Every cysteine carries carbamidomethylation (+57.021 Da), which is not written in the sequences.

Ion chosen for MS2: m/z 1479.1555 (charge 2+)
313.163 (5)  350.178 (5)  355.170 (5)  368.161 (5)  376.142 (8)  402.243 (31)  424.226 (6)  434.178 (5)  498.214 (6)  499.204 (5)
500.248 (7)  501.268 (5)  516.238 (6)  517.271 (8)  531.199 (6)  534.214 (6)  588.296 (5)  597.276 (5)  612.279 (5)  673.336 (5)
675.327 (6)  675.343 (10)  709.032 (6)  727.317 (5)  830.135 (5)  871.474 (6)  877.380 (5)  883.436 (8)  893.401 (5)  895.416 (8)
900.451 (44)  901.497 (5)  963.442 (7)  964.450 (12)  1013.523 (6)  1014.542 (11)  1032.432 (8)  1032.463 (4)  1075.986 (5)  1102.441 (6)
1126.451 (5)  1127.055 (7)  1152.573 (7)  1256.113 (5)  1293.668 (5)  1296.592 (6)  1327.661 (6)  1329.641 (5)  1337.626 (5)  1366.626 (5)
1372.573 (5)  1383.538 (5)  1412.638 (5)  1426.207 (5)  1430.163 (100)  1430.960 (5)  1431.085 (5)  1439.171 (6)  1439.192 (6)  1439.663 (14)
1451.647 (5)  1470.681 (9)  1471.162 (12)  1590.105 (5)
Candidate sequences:
1. GEYQESLRS(+79.97)LEEEGQELPQSADVQR, high, 85%
Chemical formula: C119H190N35O51P | Intensity explained: 48% | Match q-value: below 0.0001
Peak labels:
y3+ +VQR 402.243
y4+ +D 517.271
y6+ +SA 675.343
y8+ +PQ 900.451
y9+ +L 1013.523
y12+ +GQE 1327.661
y18++ 1075.986
b8+ 963.442
b11+ +S(+79.97)LE 1372.573
y4-NH3+ 500.248
y8-NH3+ 883.436
y13-NH3+ 1439.663
y20-H3PO4++ 1127.055
b9-H3PO4+ 1032.463
p-H3PO4++ 1430.163

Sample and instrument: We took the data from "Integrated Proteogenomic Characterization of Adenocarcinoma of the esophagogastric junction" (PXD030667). Sample: Homo sapiens. The digest was prepared with trypsin. Instrument used: autoflex.